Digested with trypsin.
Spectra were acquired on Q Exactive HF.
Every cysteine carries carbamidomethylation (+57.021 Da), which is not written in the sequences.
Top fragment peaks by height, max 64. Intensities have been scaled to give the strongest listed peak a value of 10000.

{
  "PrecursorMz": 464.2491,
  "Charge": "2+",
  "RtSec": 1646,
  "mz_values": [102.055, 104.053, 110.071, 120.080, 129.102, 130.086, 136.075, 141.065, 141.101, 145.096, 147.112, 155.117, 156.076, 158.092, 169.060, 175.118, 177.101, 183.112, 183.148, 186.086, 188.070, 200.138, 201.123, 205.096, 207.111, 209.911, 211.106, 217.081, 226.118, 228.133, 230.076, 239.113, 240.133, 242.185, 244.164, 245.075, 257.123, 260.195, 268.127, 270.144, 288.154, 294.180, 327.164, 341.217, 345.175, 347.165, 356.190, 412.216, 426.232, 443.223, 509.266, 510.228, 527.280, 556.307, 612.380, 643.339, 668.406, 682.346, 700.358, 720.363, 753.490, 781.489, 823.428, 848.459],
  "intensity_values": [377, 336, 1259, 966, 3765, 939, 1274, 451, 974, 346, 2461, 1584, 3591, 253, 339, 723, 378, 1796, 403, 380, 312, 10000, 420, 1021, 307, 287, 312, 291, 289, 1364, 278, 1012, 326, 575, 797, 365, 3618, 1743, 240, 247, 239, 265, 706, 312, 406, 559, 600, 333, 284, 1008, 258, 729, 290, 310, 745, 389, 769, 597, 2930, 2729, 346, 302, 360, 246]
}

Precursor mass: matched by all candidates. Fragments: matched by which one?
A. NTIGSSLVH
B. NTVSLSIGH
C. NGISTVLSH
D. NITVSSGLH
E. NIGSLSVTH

NIGSLSVTH, listed as E. The number of matched b and y ions is 2 for A, 2 for B, 5 for C, 4 for D and 8 for E.

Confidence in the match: 99%
Interpreted peaks:
mz,ion
110.071,H immonium
156.076,y1
183.112,int SL-H2O
200.138,a2
201.123,int SL
211.106,b2-NH3
228.133,b2
239.113,y2-H2O
257.123,y2
268.127,b3-NH3
270.144,int SLS-H2O
288.154,int SLS
345.175,int GSLS
356.190,y3
443.223,y4
556.307,y5
643.339,y6
682.346,y7-H2O
700.358,y7